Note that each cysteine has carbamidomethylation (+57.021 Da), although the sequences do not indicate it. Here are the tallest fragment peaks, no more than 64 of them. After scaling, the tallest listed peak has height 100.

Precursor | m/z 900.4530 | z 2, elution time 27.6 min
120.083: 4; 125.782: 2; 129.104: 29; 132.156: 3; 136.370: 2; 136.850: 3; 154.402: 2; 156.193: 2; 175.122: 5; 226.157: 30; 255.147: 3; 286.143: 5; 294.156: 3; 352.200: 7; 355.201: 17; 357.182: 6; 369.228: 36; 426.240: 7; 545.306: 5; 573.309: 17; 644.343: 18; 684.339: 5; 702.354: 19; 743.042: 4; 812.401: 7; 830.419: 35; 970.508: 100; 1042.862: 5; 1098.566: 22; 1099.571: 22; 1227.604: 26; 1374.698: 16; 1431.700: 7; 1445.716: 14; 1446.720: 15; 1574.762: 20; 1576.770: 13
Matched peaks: 175.122 = y1; 369.228 = y3; 644.343 = y6; 970.508 = y9; 1098.566 = y10; 1227.604 = y11; 1445.716 = y13; 1574.762 = y14; 226.157 = b2; 355.201 = b3; 426.240 = b4; 573.309 = b5; 702.354 = b6; 830.419 = b7; 1431.700 = b13; 255.147 = y2-17; 352.200 = y3-17; 684.339 = b6-18; 812.401 = b7-18; 286.143 = internal STP; 120.083 = imm(F); 1099.571 = y10 M+1; 1446.720 = y13 M+1
Sequences that fit: {"PKEAFEQPQTSSTPPR": "very strong"}
Explained intensity: 82%
From protein: Dual specificity mitogen-activated protein kinase kinase 6 (MAP2K6, P52564)
Position in protein: 16-31
Protein's organism: Homo sapiens
Residues the ladder does not order: P1-K2, P8-T10, S11-T13

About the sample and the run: This sample is of Homo sapiens origin. Fragmentation | HCD.